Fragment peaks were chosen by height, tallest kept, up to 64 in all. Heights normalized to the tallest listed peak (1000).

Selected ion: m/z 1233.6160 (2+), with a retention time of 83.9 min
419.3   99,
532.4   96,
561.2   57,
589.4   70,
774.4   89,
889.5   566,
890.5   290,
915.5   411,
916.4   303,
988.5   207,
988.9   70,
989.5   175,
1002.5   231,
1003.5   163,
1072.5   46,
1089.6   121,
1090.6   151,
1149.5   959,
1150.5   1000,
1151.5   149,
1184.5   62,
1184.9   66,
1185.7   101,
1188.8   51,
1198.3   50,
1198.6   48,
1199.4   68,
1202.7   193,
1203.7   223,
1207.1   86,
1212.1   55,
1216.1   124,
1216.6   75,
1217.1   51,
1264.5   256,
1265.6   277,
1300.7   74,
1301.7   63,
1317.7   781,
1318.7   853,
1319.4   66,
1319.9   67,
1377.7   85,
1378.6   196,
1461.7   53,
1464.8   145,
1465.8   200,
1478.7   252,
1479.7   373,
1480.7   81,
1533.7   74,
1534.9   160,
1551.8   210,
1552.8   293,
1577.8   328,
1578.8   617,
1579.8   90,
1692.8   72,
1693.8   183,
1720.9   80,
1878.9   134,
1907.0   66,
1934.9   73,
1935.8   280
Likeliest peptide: [TMTpro]-NLGGQDVTLDFSPAWQEER
Estimated confidence: firm
Formula: C102[13C]7H165N27[15N]2O36
Calculated monoisotopic mass: 2465.2148 Da
Precursor mass error: +1.1 ppm
Explained intensity: 51%
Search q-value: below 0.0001
Ion assignments:
- y9, 1149.5
- b10, 1317.7
- b6, 889.5
- y7, 915.5
- y13, 1577.8
- y7 isotope, 916.4
- b6 isotope, 890.5
- y10, 1264.5
- y12, 1478.7
- y8, 1002.5
- b12, 1551.8
- b7, 988.5
- b9, 1202.7
- y8 isotope, 1003.5
- b12-17, 1534.9
- b11, 1464.8
- b8, 1089.6
- b9-17, 1185.7
- b1, 419.3
- b2, 532.4
- b5, 774.4
- y11, 1377.7
- b12-18, 1533.7
- b10-17, 1300.7
- y17, 1934.9
- y14, 1692.8
- b3, 589.4
- b10-17 isotope, 1301.7
- y4, 561.2
- y12-17, 1461.7
- b8-17, 1072.5

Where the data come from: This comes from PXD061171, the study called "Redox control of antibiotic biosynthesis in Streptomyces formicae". Material from Streptomyces formicae was analysed. The sample: material: whole-cell biomass; medium: SFM agar; time: 5 days growth. Protease used: trypsin. Acquired on Orbitrap Eclipse with CID. Fragment masses are of low resolution, good to about 0.5 m/z.